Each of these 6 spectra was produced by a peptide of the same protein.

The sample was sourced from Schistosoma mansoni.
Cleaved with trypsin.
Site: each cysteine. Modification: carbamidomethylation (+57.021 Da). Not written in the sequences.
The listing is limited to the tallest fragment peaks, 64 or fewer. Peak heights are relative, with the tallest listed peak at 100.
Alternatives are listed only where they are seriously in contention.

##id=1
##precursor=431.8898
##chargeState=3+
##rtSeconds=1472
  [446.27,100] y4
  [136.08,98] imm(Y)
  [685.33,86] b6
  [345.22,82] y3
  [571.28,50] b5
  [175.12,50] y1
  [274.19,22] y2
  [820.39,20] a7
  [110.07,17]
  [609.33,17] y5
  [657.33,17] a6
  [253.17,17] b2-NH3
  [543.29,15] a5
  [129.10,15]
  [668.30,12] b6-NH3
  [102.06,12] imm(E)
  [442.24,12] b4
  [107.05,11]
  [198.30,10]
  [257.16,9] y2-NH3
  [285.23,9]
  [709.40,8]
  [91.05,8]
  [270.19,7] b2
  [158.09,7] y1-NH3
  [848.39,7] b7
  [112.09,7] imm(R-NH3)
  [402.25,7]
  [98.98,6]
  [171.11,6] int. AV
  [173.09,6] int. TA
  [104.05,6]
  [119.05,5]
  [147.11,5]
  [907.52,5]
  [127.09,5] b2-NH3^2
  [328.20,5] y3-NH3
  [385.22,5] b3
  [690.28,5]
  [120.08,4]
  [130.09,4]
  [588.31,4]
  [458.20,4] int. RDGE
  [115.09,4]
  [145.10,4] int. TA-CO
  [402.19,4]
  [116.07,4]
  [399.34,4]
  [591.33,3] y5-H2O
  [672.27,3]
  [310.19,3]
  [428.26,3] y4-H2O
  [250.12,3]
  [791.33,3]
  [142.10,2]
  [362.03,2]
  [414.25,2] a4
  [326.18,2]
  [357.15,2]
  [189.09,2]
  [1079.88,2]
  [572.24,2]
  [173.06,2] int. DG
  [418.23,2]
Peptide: IRDGENYTAVR
Confidence: almost certain, 99%

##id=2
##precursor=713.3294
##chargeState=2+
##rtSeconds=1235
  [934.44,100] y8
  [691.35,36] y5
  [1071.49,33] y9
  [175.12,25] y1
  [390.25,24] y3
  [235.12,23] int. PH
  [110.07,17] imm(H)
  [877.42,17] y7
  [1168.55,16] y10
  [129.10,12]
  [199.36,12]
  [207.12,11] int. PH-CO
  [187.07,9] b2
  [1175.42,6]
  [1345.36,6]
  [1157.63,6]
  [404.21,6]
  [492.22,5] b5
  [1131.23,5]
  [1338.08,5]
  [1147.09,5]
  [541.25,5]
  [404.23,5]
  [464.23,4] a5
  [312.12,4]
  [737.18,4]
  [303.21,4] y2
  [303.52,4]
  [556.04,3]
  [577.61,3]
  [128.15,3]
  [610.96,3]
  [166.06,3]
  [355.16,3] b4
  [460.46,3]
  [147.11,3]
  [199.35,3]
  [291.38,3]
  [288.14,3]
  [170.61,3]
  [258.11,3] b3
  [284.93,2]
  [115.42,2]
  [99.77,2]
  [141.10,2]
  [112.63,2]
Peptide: ADAPHGADWDSKR
Confidence: almost certain, 99%

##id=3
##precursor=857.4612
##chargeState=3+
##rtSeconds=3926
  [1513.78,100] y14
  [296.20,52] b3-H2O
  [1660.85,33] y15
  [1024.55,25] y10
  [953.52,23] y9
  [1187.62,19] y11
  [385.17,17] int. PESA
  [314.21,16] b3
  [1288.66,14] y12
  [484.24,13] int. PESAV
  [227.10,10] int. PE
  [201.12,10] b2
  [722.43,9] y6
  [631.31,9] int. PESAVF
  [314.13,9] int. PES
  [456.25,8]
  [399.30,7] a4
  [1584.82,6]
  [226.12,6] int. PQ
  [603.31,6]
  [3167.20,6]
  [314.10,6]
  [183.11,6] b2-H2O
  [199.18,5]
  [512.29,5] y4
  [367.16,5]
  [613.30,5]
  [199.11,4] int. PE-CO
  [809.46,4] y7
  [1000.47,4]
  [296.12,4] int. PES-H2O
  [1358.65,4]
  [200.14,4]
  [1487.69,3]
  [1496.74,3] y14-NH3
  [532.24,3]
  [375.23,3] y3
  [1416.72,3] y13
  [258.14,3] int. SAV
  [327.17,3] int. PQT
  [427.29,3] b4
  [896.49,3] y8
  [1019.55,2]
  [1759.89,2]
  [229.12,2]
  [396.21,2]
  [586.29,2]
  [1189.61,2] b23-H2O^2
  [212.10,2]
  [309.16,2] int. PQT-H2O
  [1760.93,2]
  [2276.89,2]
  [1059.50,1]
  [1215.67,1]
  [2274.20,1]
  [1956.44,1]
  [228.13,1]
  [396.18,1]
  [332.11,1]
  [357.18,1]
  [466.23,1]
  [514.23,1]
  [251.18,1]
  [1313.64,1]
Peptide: LSLIPESAVFPQTYAGSSPIHSLR
Confidence: almost certain, 99%

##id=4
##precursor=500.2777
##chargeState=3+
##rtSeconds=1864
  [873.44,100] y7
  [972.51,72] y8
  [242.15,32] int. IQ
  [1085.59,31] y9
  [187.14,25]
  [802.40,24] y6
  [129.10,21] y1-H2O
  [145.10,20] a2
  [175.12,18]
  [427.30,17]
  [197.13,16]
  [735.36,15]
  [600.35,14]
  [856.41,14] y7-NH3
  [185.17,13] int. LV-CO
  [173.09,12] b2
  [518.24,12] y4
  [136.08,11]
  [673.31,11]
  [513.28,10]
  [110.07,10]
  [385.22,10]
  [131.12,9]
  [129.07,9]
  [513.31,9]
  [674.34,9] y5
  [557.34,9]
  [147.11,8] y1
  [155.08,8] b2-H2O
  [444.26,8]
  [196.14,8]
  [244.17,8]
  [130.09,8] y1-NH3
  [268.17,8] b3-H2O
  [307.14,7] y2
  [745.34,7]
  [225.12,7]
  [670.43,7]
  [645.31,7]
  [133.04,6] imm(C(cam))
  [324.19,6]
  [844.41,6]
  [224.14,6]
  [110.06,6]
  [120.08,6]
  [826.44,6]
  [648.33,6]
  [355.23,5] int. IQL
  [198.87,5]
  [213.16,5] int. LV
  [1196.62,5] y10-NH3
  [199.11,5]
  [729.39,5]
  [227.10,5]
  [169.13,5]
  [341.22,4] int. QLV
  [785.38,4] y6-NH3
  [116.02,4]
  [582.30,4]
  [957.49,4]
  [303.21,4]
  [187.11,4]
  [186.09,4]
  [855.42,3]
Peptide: ATIQLVAQRPNCK
Confidence: almost certain, 99%

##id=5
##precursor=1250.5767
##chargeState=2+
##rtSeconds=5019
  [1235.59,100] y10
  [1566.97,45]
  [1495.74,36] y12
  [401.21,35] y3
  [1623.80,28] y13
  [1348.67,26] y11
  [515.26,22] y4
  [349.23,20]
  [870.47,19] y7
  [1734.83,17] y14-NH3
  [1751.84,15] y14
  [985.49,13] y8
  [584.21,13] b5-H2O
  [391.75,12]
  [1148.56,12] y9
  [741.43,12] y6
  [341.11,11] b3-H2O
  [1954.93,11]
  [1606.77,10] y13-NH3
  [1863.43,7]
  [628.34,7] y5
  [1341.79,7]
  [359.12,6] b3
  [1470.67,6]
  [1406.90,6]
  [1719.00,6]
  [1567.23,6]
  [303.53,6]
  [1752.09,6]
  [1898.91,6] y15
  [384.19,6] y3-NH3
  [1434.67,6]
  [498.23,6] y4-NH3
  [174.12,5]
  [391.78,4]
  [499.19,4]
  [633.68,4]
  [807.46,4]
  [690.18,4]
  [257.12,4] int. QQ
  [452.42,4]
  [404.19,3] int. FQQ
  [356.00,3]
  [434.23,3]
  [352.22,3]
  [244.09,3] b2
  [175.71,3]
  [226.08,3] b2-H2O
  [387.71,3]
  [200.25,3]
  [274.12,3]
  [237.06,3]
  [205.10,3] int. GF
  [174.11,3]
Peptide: ENDWGFQQFISYDELLNPER
Confidence: almost certain, 99%

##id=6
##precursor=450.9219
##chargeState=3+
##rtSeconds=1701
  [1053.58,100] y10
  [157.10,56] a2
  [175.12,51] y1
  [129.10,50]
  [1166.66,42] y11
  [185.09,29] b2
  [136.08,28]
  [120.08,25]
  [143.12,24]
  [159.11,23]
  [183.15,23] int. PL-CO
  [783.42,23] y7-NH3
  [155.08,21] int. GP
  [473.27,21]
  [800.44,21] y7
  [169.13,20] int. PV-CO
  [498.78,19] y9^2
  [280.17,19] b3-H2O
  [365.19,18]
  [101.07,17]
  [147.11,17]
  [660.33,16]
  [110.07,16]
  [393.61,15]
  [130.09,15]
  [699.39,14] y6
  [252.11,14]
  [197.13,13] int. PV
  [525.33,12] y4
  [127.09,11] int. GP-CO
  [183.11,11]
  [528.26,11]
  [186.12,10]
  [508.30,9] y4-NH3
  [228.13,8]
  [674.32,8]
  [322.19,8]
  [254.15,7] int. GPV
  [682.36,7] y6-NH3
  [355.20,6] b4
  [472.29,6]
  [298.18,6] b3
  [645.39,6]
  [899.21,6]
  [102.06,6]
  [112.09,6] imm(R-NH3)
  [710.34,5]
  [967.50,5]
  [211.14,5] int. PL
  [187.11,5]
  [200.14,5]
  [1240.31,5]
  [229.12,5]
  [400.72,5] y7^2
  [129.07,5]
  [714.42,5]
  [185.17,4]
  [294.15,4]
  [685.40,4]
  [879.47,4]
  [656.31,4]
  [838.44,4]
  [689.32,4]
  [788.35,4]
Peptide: SPLGPVTSSPPRR
Confidence: almost certain, 99%

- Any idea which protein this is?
  Ubiquitin carboxyl-terminal hydrolase 7 (A0A3Q0KIU5).

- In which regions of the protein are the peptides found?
  ATIQLVAQRPNCK (166-178), ENDWGFQQFISYDELLNPER (192-211), ADAPHGADWDSKR (231-243), SPLGPVTSSPPRR (1165-1177), LSLIPESAVFPQTYAGSSPIHSLR (1262-1285), IRDGENYTAVR (1324-1334).

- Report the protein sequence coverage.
  Residue count: 94 covered of 1412 total (7%).